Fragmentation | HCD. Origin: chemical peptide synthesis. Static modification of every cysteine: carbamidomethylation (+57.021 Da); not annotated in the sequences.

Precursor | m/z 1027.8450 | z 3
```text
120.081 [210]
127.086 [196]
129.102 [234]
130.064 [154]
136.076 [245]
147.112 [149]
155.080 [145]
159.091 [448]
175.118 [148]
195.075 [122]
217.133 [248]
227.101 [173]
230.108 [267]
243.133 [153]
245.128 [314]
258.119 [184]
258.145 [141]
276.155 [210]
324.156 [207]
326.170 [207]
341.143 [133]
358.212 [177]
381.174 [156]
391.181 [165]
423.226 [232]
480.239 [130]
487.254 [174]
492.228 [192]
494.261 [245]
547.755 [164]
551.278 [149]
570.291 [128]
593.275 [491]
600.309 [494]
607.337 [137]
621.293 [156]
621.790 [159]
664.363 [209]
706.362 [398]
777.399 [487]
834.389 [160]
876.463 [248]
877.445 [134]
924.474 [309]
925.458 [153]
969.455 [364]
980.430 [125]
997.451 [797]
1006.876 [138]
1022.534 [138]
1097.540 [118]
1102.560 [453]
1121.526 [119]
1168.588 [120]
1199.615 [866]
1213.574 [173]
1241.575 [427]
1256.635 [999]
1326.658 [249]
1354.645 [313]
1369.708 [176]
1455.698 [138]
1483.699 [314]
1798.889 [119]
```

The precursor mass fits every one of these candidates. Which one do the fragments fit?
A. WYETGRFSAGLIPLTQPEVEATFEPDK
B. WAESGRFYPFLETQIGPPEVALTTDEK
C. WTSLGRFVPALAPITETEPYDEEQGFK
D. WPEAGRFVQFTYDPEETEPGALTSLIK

Candidate B.

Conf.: 99%
Ion assignments: 120.081 is immonium F, 127.086 is int. GP-CO, 129.102 is y1-H2O+, 136.076 is immonium Y, 147.112 is y1+, 155.080 is int. GP, 159.091 is immonium W, 217.133 is int. PF-CO, 227.101 is int. PE, 243.133 is int. LE, 245.128 is int. PF, 258.119 is b2+, 258.145 is y2-H2O+, 276.155 is y2+, 324.156 is int. PPE, 326.170 is int. PEV, 358.212 is int. PFL, 381.174 is int. GPPE, 391.181 is y3+, 423.226 is int. PPEV, 487.254 is int. PFLE, 492.228 is y4+, 494.261 is int. PPEVA, 547.755 is b9++, 593.275 is y5+, 600.309 is y11++, 621.293 is b10++, 621.790 is b10++ M+1, 706.362 is y6+, 777.399 is y7+, 834.389 is b7+, 876.463 is y8+, 969.455 is a8+, 980.430 is b8-NH3+, 997.451 is b8+, 1102.560 is y10+, 1199.615 is y11+, 1213.574 is a10+, 1241.575 is b10+, 1256.635 is y12+, 1326.658 is a11+, 1354.645 is b11+, 1369.708 is y13+, 1455.698 is a12+, 1483.699 is b12+